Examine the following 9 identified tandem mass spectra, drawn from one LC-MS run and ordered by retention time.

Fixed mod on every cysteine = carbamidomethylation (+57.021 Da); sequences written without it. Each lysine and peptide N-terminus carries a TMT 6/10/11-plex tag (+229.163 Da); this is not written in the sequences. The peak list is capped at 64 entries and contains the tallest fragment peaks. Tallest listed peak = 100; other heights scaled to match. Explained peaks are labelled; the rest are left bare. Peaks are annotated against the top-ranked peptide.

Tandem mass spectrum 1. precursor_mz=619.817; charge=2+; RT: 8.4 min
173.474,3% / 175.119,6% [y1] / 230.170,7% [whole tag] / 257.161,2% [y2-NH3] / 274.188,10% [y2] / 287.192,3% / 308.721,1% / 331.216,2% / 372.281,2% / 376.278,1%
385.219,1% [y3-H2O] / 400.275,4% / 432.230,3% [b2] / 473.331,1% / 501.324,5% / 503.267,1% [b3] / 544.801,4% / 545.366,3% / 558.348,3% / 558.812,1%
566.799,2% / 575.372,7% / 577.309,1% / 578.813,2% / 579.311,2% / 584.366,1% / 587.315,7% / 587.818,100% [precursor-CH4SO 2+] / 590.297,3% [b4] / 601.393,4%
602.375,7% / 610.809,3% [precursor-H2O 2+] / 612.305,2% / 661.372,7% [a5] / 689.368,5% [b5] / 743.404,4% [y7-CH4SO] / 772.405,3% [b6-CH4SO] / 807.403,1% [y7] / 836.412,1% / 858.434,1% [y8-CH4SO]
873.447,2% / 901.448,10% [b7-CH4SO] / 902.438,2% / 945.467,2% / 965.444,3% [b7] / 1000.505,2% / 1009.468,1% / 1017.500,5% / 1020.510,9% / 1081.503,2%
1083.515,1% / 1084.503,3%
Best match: SDASVM(+15.99)EVR [high]
Molecular formula: C47[13C]4H88N13[15N]O19S
Protein: Pherophorin domain-containing protein (CHLRE_06g272250v5, A0A2K3DNE7)
Organism: Chlamydomonas reinhardtii

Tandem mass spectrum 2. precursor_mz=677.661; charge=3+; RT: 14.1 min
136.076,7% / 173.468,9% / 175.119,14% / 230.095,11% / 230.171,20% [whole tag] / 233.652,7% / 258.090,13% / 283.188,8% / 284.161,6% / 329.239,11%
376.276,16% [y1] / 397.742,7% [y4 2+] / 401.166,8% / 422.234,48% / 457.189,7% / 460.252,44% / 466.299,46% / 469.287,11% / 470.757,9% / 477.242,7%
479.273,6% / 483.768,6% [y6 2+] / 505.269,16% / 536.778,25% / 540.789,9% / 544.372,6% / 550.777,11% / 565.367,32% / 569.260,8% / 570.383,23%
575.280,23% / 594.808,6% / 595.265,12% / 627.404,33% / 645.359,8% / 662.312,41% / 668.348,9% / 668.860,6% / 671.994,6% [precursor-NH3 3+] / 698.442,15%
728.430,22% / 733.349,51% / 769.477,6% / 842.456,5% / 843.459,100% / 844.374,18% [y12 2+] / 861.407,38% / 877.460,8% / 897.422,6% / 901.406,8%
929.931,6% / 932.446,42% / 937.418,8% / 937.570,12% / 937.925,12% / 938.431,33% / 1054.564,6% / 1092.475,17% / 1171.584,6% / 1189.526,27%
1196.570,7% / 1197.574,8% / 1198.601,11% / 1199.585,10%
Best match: NAETMCEGDRFDK [high]
Molecular formula: C78[13C]8H137N21[15N]2O29S2
Protein: Kinesin associated protein (KAP, Q5G8B9)
Organism: Chlamydomonas reinhardtii

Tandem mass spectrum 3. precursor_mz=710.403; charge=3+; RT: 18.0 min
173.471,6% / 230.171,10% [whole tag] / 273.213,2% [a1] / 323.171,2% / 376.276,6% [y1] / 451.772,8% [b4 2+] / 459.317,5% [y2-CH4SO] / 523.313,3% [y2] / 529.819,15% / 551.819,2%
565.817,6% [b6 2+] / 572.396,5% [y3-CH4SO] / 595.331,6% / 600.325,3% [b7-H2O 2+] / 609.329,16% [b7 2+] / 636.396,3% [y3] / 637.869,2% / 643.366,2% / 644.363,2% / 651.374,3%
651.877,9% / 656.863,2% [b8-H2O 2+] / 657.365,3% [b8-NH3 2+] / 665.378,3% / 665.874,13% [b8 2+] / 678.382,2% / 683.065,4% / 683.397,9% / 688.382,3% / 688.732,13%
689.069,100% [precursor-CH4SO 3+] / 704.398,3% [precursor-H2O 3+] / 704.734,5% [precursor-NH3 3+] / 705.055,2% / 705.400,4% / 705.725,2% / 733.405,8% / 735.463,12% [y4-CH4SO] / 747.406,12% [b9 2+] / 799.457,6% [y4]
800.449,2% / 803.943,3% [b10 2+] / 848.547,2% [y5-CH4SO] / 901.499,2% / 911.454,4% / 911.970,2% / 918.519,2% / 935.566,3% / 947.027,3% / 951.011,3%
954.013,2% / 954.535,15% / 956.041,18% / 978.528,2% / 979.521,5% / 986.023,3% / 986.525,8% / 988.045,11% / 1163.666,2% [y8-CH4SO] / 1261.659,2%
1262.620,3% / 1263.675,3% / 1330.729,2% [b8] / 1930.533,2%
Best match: AEKDNNSIYLM(+15.99)K [very high]
Molecular formula: C85[13C]12H160N19[15N]3O28S
Protein: BRO1 domain-containing protein (CHLRE_01g004350v5, A0A2K3E4X9)
Organism: Chlamydomonas reinhardtii

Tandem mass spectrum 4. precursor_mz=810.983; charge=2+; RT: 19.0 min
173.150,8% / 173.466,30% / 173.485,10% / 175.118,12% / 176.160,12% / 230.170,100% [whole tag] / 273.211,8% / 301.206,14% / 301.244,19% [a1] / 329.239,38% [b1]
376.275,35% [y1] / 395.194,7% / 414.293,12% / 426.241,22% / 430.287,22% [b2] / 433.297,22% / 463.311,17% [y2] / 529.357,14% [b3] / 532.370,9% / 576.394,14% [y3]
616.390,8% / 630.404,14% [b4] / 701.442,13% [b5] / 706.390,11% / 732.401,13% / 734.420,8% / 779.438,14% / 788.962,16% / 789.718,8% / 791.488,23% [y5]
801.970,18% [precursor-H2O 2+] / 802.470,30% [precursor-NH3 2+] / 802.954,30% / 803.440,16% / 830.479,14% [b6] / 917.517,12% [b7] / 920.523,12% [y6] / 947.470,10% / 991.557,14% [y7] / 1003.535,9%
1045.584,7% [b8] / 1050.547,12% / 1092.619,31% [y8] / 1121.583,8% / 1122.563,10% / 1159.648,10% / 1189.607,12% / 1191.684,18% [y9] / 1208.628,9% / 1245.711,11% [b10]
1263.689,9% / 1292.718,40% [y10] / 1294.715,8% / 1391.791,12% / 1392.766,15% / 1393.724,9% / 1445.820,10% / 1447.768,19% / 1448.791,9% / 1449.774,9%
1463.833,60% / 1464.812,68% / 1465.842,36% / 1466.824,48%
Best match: VTVTAESQLSK [very high]
Molecular formula: C65[13C]8H127N15[15N]2O23
Protein: Large ribosomal subunit protein eL22 (CHLRE_07g357850v5, A8JI94)
Organism: Chlamydomonas reinhardtii

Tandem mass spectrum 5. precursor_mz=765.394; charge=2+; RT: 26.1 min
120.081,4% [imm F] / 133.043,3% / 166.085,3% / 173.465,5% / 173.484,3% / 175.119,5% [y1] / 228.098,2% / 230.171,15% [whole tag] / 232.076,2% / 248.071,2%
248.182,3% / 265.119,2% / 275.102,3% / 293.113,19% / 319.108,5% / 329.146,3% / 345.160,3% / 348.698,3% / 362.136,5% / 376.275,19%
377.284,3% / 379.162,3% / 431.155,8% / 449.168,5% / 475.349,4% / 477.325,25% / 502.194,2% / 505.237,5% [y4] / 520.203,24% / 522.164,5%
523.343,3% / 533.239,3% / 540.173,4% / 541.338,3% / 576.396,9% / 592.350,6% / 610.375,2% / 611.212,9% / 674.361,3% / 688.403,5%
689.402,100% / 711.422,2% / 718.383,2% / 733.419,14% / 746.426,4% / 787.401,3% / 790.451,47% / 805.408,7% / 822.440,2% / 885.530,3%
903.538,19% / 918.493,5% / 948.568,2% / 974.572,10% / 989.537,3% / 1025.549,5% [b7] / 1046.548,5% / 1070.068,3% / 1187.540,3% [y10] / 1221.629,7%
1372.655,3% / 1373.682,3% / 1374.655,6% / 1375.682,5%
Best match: LGYLSFDSNER [high]
Molecular formula: C65[13C]4H105N16[15N]O22
Protein: Centrosomal protein of 104 kDa (CHLRE_10g431150v5, A0A2K3D9W0)
Organism: Chlamydomonas reinhardtii

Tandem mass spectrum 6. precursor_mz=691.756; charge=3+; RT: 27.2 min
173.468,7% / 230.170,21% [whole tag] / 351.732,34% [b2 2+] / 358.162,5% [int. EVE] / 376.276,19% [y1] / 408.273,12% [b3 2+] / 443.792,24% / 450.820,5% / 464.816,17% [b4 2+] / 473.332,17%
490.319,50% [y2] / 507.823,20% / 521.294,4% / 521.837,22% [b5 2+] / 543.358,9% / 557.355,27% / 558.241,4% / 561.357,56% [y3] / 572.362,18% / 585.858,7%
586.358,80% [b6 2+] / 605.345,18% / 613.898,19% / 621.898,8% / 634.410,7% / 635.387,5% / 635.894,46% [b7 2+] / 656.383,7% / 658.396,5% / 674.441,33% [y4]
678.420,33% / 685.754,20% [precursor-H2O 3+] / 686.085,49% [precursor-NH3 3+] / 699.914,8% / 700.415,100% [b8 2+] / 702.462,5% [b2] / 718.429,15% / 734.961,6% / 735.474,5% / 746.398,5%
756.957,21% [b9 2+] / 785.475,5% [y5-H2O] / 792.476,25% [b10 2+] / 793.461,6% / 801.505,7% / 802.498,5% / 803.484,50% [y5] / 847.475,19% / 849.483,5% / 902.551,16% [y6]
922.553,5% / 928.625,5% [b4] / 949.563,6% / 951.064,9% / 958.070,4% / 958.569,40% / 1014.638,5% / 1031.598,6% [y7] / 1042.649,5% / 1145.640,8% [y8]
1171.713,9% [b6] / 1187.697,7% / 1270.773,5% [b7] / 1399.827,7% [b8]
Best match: KDILNEVEIANK [very high]
Molecular formula: C84[13C]12H164N19[15N]3O27

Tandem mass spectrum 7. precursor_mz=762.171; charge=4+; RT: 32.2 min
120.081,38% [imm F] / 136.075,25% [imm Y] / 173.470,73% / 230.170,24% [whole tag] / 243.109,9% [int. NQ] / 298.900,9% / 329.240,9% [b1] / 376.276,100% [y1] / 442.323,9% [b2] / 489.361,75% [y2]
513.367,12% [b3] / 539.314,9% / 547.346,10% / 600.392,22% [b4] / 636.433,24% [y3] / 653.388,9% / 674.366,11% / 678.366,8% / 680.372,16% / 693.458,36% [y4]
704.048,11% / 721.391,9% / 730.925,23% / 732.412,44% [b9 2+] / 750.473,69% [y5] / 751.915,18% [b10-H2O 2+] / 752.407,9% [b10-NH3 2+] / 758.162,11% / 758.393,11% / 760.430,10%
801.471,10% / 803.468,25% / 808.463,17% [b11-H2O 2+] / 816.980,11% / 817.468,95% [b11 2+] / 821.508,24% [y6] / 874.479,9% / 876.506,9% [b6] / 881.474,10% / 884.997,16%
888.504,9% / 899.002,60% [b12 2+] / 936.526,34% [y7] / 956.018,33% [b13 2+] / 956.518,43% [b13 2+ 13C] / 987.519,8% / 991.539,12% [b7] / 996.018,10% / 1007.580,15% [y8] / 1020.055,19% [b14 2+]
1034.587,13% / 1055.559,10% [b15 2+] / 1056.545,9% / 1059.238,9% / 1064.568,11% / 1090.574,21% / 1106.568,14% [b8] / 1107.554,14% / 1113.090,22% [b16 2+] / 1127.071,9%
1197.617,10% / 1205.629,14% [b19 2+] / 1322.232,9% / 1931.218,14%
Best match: VIASFEDDKGLYNQADAGGFIK [very high]
Molecular formula: C130[13C]12H220N29[15N]3O41
Protein: argininosuccinate synthase (CHLRE_09g416050v5, A8J506)
Organism: Chlamydomonas reinhardtii

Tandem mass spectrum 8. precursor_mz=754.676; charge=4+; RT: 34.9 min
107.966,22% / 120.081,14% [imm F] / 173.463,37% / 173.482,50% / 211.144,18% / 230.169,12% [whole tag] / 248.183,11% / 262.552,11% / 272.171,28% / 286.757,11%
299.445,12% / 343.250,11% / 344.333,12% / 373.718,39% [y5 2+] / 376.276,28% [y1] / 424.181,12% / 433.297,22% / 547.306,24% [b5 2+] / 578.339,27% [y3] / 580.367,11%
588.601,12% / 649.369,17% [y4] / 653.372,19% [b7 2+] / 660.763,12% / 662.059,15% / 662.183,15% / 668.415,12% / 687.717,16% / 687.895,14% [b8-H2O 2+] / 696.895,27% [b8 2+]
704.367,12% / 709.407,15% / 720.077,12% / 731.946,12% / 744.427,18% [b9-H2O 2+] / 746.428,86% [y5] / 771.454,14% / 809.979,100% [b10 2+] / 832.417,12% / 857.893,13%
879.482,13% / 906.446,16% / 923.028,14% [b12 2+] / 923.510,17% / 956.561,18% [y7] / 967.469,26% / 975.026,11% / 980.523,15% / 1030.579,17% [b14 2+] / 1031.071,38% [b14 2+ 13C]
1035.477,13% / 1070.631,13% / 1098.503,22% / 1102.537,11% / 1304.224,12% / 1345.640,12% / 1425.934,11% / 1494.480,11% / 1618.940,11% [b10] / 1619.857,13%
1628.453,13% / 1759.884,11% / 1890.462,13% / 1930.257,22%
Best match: EDFKDVISLLPENTPLPASDK [very high]
Molecular formula: C128[13C]12H226N27[15N]3O42

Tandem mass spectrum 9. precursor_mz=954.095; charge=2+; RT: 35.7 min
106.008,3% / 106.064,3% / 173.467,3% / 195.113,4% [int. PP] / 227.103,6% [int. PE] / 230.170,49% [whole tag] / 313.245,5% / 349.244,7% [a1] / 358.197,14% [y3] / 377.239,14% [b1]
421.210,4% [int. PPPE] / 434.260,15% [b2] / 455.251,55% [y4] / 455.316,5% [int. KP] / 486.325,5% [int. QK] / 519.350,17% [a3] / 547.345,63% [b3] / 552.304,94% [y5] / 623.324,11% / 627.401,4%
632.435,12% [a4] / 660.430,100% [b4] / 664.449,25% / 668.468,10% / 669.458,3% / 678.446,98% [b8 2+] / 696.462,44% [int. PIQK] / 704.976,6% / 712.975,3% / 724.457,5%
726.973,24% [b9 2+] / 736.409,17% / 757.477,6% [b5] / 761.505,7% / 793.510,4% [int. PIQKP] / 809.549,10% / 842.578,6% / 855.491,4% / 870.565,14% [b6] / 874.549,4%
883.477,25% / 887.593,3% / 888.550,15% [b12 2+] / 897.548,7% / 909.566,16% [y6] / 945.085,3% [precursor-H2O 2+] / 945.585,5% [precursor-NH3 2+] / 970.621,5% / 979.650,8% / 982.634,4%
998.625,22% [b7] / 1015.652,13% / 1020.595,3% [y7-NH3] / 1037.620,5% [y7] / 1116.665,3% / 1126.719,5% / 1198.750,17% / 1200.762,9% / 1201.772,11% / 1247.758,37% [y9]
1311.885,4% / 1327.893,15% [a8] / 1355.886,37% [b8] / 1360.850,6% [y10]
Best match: FGLLPIQKPPPEL [very high]
Molecular formula: C87[13C]8H153N17[15N]2O21
Protein: Nucleolar protein 10 (CHLRE_05g237700v5, A8J8A6)
Organism: Chlamydomonas reinhardtii

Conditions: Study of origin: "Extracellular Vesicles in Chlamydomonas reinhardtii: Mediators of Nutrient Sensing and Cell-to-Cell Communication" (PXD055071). The sample under study is from Chlamydomonas reinhardtii. The sample: material: extracellular vesicles from culture medium. Proteins were cut into peptides with trypsin. MS/MS on Orbitrap Fusion, fragmentation by HCD.